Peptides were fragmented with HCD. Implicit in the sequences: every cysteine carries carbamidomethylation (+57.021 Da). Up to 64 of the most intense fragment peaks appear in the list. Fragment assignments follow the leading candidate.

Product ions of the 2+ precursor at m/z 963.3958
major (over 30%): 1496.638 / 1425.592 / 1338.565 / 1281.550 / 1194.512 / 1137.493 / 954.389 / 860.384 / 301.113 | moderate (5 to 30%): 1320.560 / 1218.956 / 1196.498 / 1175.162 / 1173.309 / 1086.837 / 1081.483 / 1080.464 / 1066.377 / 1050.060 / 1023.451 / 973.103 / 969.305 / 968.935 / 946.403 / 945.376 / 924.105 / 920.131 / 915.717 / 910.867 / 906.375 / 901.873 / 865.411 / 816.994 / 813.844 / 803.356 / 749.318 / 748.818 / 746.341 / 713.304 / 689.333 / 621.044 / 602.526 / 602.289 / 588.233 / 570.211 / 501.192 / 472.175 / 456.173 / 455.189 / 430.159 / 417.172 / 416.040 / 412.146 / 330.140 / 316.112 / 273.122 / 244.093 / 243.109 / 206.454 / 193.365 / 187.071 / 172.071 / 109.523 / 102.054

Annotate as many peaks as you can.
243.109 is y2+ +HS, 330.140 is y3+ +S, 417.172 is y4+ +S, 602.289 is y6+ +GK, 746.341 is y8+ +GS, 803.356 is y9+ +G, 860.384 is y10+ +G, 1023.451 is y11+ +Y, 1080.464 is y12+ +G, 1137.493 is y13+ +G, 1194.512 is y14+ +G, 1281.550 is y15+ +S, 1338.565 is y16+ +G, 1425.592 is y17+ +S, 713.304 is y17++, 1496.638 is y18+ +A, 748.818 is y18++, 906.375 is y21++ +GEE, 172.071 is b3+ +GGG, 301.113 is b4+ +E, 430.159 is b5+ +E, 501.192 is b6+ +A, 588.233 is b7+ +S, 910.867 is b22++, 1320.560 is y16-H2O+, 412.146 is b5-H2O+, 570.211 is b7-H2O+, 901.873 is b22-H2O++, 954.389 is parent-H2O++, 187.071 is internal GE, 244.093 is internal GGE, 316.112 is internal GEE, 102.054 is immonium E, 749.318 is y18++ 13C

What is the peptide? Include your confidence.
GGGEEASGSGGGYGGGSGKSSHS, probability 0.99